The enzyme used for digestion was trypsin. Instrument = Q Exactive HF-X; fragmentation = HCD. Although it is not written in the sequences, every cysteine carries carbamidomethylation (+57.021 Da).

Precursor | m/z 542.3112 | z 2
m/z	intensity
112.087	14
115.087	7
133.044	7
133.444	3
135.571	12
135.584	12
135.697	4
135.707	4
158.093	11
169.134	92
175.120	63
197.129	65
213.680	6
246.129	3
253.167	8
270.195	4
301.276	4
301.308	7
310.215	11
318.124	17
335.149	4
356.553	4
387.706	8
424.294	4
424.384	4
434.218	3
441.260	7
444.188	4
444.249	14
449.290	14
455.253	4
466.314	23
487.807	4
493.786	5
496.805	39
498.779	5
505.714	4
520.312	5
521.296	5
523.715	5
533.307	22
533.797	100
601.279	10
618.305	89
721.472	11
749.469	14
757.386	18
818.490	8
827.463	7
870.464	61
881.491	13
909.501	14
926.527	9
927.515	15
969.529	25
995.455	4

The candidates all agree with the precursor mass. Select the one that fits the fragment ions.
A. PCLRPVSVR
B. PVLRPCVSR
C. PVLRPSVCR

Chosen: C (PVLRPSVCR). How many b and y ions match? 4 for A, 10 for B and 13 for C.

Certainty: 99%
Identified fragments: 175.120 -> y1, 335.149 -> y2, 434.218 -> y3, 618.305 -> y5, 387.706 -> y6²⁺, 444.249 -> y7²⁺, 493.786 -> y8²⁺, 197.129 -> b2, 310.215 -> b3, 466.314 -> b4, 749.469 -> b7, 909.501 -> b8, 455.253 -> b8²⁺, 158.093 -> y1-NH3, 318.124 -> y2-NH3, 601.279 -> y5-NH3, 757.386 -> y6-NH3, 870.464 -> y7-NH3, 969.529 -> y8-NH3, 449.290 -> b4-NH3, 169.134 -> a2, 721.472 -> a7, 533.307 -> prec-H2O²⁺, 533.797 -> prec-NH3²⁺, 270.195 -> internal-LR, 112.087 -> imm. R-NH3, 133.044 -> imm. C(cam)